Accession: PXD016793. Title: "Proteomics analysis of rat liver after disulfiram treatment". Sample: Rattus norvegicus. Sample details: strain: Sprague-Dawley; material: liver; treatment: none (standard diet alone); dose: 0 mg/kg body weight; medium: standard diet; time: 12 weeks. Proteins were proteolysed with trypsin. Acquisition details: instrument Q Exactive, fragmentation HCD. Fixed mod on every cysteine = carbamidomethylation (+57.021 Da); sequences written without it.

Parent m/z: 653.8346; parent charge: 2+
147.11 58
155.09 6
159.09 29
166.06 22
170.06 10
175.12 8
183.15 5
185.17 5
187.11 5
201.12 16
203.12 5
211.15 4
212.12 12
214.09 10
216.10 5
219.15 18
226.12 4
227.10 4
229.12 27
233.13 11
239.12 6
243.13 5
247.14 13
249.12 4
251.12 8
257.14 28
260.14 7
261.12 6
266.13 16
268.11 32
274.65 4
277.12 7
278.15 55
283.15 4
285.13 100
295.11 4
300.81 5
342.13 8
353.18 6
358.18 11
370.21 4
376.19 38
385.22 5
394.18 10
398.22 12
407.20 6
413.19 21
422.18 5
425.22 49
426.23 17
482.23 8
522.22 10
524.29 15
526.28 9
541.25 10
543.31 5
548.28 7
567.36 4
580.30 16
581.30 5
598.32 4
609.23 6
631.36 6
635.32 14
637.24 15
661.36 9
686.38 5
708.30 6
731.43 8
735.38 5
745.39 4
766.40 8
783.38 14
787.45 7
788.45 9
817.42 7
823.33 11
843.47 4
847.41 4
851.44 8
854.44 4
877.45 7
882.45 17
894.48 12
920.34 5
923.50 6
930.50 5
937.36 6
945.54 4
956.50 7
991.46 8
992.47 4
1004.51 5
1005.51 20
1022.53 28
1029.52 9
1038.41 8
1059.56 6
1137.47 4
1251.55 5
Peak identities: y1 at 147.11, int. EV-CO at 201.12, int. VF-CO at 219.15, int. EV at 229.12, int. LE at 243.13, int. VF at 247.14, a2 at 257.14, y2-H2O at 260.14, y2-NH3 at 261.12, int. HQ at 266.13, y2 at 278.15, b2 at 285.13, int. EVF-H2O at 358.18, int. QQL at 370.21, int. EVF at 376.19, int. HQQ at 394.18, b3 at 413.19, y3 at 425.22, y4 at 524.29, b4 at 541.25, y9²⁺ at 580.30, y5-H2O at 635.32, b6 at 783.38, y7-NH3 at 877.45, b7 at 882.45, y7 at 894.48, y8-H2O at 1004.51, y8-NH3 at 1005.51, y8 at 1022.53, b8 at 1029.52
Possible sequences:
* FHQQLEVFMK (confidence 99%)
Modifications: none
Elemental formula: C61H91N15O15S
Theoretical neutral mass: 1305.6540 Da
Mass error: +0.5 ppm
Order taken from the database: L5-E6